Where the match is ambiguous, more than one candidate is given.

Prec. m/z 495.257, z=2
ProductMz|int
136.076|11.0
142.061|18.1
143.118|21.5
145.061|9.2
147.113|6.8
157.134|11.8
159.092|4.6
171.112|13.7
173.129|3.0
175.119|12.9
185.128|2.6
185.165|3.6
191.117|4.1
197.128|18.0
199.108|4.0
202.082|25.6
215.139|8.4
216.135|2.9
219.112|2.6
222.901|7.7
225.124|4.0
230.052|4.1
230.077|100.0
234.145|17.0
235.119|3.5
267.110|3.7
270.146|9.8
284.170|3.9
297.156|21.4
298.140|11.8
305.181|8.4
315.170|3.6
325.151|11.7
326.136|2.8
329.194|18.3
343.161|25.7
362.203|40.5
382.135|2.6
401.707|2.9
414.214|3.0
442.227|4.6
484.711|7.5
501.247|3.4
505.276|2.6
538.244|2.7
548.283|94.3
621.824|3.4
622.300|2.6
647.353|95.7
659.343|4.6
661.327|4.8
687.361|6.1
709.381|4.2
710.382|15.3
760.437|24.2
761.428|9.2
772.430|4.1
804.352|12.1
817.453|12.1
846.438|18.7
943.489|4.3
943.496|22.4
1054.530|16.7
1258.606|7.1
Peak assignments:
  147.113 y1 +K
  234.145 y2 +S
  305.181 y3 +A
  362.203 y4 +G
  548.283 y5 +W
  647.353 y6 +V
  760.437 y7 +L
  817.453 y8 +G
  230.077 b2 +[Carbamidomethyl]-DG
  343.161 b3 +L
  442.227 b4 +V
  216.135 y2-H2O
  325.151 b3-H2O
  145.061 a1
  202.082 a2
  315.170 a3
  143.118 int(GL-CO)
  171.112 int(GL)
  414.214 int(VWGA)
  159.092 immonium W
First choice: [Carbamidomethyl]-DGLVWGASK
Estimated probability: 0.80
Other possibilities: D[Carbamidomethyl]GLVWGASK (0.10)
Protein match: Elongation factor 1-beta (BJF96_g4821, A0A2J8CWZ0) | Position in protein: 172-180 | Neutral mass: 988.499 Da

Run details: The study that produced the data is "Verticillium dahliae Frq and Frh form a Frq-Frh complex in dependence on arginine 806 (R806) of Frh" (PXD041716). The sample was sourced from Verticillium dahliae JR2. Sample conditions: strain: JR2; material: mycelium; medium: simulated xylem medium; time: 2 days; extract: GFP pull-down eluate. Peptides were produced with trypsin as the protease. Spectra from Q Exactive HF. Peaks come from MaxQuant's processed lists, in which most multiply charged fragments are given as 1+.